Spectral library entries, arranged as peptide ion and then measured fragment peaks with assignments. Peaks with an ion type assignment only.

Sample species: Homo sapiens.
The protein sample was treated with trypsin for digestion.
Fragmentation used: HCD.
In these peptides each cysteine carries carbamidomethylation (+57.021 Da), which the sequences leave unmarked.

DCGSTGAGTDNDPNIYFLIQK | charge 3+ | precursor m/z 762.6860
[
101.072:10% = imm Q
120.081:17% = imm F
129.066:9% = GA internal
129.103:13% = y1-H2O
130.087:11% = y1-NH3
136.076:25% = imm Y
147.113:22% = y1
159.077:8% = TG internal
184.108:6% = PN-CO internal
212.103:54% = PN internal
230.078:9% = DN internal
242.150:6% = IQ internal
248.071:7% = a2
257.161:11% = y2-H2O
258.145:21% = y2-NH3
275.172:27% = y2
276.065:26% = b2
325.187:11% = PNI internal
333.087:11% = b3
388.256:29% = y3
420.119:11% = b4
424.224:13% = IYF internal
501.340:27% = y4
503.155:9% = b5-H2O
568.331:25% = y9++
578.188:7% = b6
631.213:6% = b7-H2O
648.409:44% = y5
649.226:16% = b7
748.405:12% = PNIYFL internal
789.284:6% = b9-H2O
811.473:100% = y6
924.558:27% = y7
1038.600:20% = y8
1118.627:10% = y9-NH3
1133.382:6% = b12-H2O
1135.654:55% = y9
1151.393:18% = b12
1362.490:7% = b14
]
Confidence: confident

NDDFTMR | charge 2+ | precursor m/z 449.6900
[
120.081:30% = imm F
158.093:7% = y1-NH3
175.119:48% = y1
202.082:23% = a2
212.067:6% = b2-H2O
213.050:14% = b2-NH3
230.077:36% = b2
289.133:9% = y2-NH3
306.159:53% = y2
328.077:7% = b3-NH3
345.104:12% = b3
390.178:7% = y3-NH3
407.207:84% = y3
554.276:100% = y4
651.293:7% = y5-H2O
652.281:6% = y5-NH3
669.302:97% = y5
784.329:48% = y6
]
Confidence: confident

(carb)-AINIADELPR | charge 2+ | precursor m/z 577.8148
[
102.055:5% = imm E
115.051:10% = b1
157.134:13% = IA-CO internal
175.119:12% = y1
183.149:5% = LP-CO internal
185.129:11% = IA internal
200.139:26% = a2
211.144:5% = LP internal
228.134:65% = b2
255.145:12% = y2-NH3
272.172:25% = y2
299.171:18% = NIA internal
341.219:3% = INI internal
342.177:34% = b3
385.256:14% = y3
455.262:10% = b4
496.290:5% = y4-H2O
514.299:35% = y4
629.325:35% = y5
700.362:100% = y6
813.446:26% = y7
910.461:11% = y8-NH3
927.490:45% = y8
1023.546:4% = y9-NH3
1040.577:5% = y9
]
Confidence: confident

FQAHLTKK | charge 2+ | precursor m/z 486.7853
[
101.071:4% = imm Q
110.072:15% = imm H
120.081:100% = imm F
129.102:46% = y1-H2O
130.086:23% = y1-NH3
147.113:30% = y1
209.104:8% = AH internal
230.150:5% = TK internal
251.150:5% = HL internal
259.108:12% = b2-NH3
275.207:10% = y2
276.134:39% = b2
322.187:13% = AHL internal
347.170:7% = b3
376.255:14% = y3
404.245:8% = y7-H2O++
404.739:14% = y7-NH3++
423.236:8% = AHLT internal
456.234:5% = a4
477.779:9% = precursor-H2O++
484.231:9% = b4
489.339:14% = y4
569.323:8% = a5
597.313:12% = b5
626.399:19% = y5
679.428:5% = y6-H2O
697.435:64% = y6
808.468:8% = y7-NH3
825.488:7% = y7
]
Confidence: confident